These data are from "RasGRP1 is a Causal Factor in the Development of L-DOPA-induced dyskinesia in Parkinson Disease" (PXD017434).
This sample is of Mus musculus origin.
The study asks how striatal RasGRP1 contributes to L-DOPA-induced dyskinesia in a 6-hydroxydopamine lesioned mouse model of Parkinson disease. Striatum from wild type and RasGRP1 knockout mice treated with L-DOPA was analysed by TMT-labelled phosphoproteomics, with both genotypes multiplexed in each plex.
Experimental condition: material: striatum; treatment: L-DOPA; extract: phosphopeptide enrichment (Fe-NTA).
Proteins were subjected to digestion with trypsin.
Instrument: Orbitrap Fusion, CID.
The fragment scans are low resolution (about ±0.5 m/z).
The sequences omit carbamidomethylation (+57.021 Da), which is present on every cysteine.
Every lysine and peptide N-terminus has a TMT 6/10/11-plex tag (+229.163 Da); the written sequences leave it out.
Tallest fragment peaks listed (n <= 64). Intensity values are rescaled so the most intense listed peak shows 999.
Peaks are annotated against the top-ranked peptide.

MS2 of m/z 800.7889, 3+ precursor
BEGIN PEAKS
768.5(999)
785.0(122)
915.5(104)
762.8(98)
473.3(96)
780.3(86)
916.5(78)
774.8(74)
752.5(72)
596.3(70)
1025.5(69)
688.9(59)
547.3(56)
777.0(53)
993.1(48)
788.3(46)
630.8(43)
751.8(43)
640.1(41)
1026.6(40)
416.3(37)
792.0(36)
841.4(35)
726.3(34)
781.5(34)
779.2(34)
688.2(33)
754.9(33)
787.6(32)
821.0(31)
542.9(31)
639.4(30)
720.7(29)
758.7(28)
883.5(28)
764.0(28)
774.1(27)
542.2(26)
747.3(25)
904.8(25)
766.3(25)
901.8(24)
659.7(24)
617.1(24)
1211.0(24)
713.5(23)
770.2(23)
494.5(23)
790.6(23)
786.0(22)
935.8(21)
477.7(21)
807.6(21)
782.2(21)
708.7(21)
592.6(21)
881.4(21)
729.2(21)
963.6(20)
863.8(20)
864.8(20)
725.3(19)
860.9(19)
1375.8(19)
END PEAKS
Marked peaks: 473.3 is y2, 1375.8 is y8, 780.3 is y10^2, 993.1 is y14^2, 416.3 is b2, 713.5 is b5, 841.4 is b6, 1025.5 is b8, 547.3 is y6-H3PO4^2, 639.4 is y8-H3PO4^2, 915.5 is b14-H3PO4^2, 768.5 is parent-H3PO4^3, 1026.6 is b8 13C
Match: ADPTVQLAPSPPKS[+79.9663]PK
Probability correct: 0.95
Modifications: phosphorylation on S14
Elemental formula: C97[13C]12H182N22[15N]3O32P
Precursor error: +0.6 ppm
Explained intensity: 48%
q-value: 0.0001
From protein: Protein piccolo (Pclo, Q9QYX7)
Protein positions: 3536-3551
Neutral mass: 2399.345 Da